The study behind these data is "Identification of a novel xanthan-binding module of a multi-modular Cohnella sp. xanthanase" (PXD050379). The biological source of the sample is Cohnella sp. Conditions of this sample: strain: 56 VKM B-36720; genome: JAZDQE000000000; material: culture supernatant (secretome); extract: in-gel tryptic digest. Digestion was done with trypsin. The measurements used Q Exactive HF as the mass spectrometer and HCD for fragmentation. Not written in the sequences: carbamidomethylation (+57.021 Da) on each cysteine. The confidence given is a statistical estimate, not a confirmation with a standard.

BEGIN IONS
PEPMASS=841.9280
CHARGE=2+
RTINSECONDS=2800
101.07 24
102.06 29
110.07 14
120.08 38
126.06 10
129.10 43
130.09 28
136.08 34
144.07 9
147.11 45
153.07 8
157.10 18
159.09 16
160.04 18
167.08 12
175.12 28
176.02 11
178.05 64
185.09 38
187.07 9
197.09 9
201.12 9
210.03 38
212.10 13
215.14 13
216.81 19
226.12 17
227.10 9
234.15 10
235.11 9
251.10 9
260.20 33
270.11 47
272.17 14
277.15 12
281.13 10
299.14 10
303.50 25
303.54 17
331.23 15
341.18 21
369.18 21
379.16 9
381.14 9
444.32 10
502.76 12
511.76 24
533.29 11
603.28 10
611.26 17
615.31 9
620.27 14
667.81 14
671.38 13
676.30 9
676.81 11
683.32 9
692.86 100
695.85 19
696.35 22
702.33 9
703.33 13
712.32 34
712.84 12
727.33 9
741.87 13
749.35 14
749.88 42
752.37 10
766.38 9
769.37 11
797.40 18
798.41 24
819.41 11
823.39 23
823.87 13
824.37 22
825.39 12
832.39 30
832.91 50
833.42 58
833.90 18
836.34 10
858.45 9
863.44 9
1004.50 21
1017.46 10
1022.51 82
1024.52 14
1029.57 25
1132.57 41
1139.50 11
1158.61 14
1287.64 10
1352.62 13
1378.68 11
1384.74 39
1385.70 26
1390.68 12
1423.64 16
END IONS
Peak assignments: 692.86 -> y12++, 833.42 -> prec-NH3++, 832.91 -> prec-H2O++, 147.11 -> y1, 129.10 -> y1-H2O, 749.88 -> y13++, 1384.74 -> y12, 185.09 -> b2, 120.08 -> Imm-F, 712.32 -> b13++, 260.20 -> y2, 102.06 -> Imm-E, 130.09 -> y1-NH3, 1029.57 -> y9, 798.41 -> y14++, 157.10 -> a2, 611.26 -> b11-H2O++, 1423.64 -> b13, 331.23 -> y3, 667.81 -> b12-H2O++, 1158.61 -> y10, 620.27 -> b11++, 110.07 -> Imm-H, 703.33 -> b13-H2O++, 1352.62 -> b12, 167.08 -> b2-H2O, 676.81 -> b12++, 299.14 -> b3, 281.13 -> b3-H2O, 444.32 -> y4, 1287.64 -> y11, 379.16 -> b4-NH3
Shortlist:
* SPNPEEHEAFTLAIK: 0.99
Calculated monoisotopic mass: 1681.8312 Da; Share of listed intensity explained: 42%; Cleavages seen: 10 of 14; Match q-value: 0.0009; Protein: Phosphoglucomutase (KB449_35455, A0ABT6TUQ0); Position in protein: 277-291; Observed mass: 1681.841 Da; Order not shown by the fragments: H7-T11